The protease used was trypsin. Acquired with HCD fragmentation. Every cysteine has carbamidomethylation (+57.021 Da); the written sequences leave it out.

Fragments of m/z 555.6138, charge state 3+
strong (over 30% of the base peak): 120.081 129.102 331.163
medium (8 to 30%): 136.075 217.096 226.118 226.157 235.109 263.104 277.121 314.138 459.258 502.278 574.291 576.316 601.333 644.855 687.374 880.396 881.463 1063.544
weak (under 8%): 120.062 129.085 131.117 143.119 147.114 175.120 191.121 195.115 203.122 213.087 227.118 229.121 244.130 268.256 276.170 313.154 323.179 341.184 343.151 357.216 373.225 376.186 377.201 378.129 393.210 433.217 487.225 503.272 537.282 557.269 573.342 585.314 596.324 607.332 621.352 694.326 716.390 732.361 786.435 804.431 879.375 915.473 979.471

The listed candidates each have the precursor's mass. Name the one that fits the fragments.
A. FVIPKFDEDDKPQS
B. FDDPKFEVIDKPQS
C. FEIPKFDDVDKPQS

Choice B (FDDPKFEVIDKPQS). How many b and y ions does each candidate match? 3 for A, 9 for B and 4 for C.

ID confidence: confident
Marked peaks: imm. F at 120.081 | int. DP at 213.087 | int. PQ at 226.118 | int. PK at 226.157 | int. EV at 229.121 | a(2) at 235.109 | int. DK at 244.130 | b(2) at 263.104 | int. KF at 276.170 | int. FE at 277.121 | y(3)-H2O at 313.154 | y(3)-NH3 at 314.138 | y(3) at 331.163 | int. DPK at 341.184 | int. IDK at 357.216 | int. PKF at 373.225 | int. FEV at 376.186 | b(3) at 378.129 | y(4) at 459.258 | y(5) at 574.291 | int. PKFEV at 601.333 | y(6) at 687.374 | y(7) at 786.435 | b(7) at 879.375 | y(8) at 915.473